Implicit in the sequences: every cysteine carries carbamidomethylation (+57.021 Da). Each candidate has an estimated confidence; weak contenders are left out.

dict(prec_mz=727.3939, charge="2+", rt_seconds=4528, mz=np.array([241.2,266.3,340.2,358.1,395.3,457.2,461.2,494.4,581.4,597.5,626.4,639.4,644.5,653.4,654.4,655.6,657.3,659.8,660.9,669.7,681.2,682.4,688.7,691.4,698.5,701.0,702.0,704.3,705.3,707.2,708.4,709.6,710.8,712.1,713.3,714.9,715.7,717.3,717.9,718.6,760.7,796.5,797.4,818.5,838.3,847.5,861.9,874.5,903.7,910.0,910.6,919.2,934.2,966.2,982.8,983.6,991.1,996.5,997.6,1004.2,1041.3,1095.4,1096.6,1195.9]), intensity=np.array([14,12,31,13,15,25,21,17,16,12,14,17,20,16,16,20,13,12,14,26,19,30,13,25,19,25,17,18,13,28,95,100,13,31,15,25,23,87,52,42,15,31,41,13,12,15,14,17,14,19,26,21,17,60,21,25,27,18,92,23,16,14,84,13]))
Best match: NGSVVSIDTSVLEK(+6)
Confidence: very strong
Runners-up: n/a
PTMs: a heavy SILAC label on K14 | Formula: C55[13C]6H106N16O24 | Calculated monoisotopic mass: 1452.7767 Da | Share of listed intensity explained: 29% | Protein match: Malate dehydrogenase, peroxisomal (MDH3, P32419) | Location: 297-310 | Organism: Saccharomyces cerevisiae | Precursor neutral mass: 1452.773 Da
Peak labels: 395.3 is y3+ | 494.4 is y4+ | 581.4 is y5+ | 682.4 is y6+ | 797.4 is y7+ | 910.6 is y8+ | 997.6 is y9+ | 1096.6 is y10+ | 358.1 is b4+ | 457.2 is b5+ | 657.3 is b7+ | 241.2 is b3-H2O+ | 340.2 is b4-H2O+ | 639.4 is b7-H2O+ | 717.9 is precursor-H2O++

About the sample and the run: This sample is of Saccharomyces cerevisiae origin. The sample: run type: fraction series; material: mother cells; time: one synchronized cell cycle from virgin G1 cells; fraction: 4. Proteins were digested with trypsin. The measurements were made on LTQ Orbitrap. Low-resolution MS/MS; allow 0.5 m/z on fragment masses.